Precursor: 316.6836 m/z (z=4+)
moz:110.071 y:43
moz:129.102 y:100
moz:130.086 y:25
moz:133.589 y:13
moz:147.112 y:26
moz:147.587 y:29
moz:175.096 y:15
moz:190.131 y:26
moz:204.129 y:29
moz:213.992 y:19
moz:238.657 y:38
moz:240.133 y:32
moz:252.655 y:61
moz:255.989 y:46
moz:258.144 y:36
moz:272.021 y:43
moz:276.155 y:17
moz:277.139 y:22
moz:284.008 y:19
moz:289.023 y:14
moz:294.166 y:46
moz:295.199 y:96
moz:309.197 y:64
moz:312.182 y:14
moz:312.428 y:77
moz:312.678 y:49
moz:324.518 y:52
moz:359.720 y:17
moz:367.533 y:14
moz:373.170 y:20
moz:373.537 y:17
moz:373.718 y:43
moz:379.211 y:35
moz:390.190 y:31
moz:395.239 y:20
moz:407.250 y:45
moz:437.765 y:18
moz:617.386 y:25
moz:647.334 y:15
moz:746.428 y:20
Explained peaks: 147.11 (y1 +K) | 276.16 (y2 +E) | 647.33 (y5 +EKN) | 294.17 (b2 +HR) | 147.59 (b2++) | 407.25 (b3 +L) | 204.13 (b3++) | 252.66 (b4++ +P) | 617.39 (b5 +L) | 309.20 (b5++) | 746.43 (b6 +E) | 373.72 (b6++) | 437.77 (b7++ +K) | 129.10 (y1-H2O) | 130.09 (y1-NH3) | 258.14 (y2-H2O) | 373.17 (y3-NH3) | 277.14 (b2-NH3) | 312.18 (precursor-H2O++++) | 312.43 (precursor-NH3++++) | 110.07 (Imm-H) | 312.68 (precursor-NH3++++ isotope)
Proposed sequence: HRLPLEKNEK
Estimated probability: 0.99
Formula: C55H94N18O16
Calculated mass: 1262.7095 Da
Precursor error: -3.3 ppm
Share of listed intensity explained: 60%
Bonds covered: 8 of 9
Protein match: MORC family CW-type zinc finger protein 1 (MORC1, Q86VD1)
Observed mass: 1262.705 Da

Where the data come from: The biological material was derived from Homo sapiens. Enzyme: trypsin. The fragmentation method was HCD.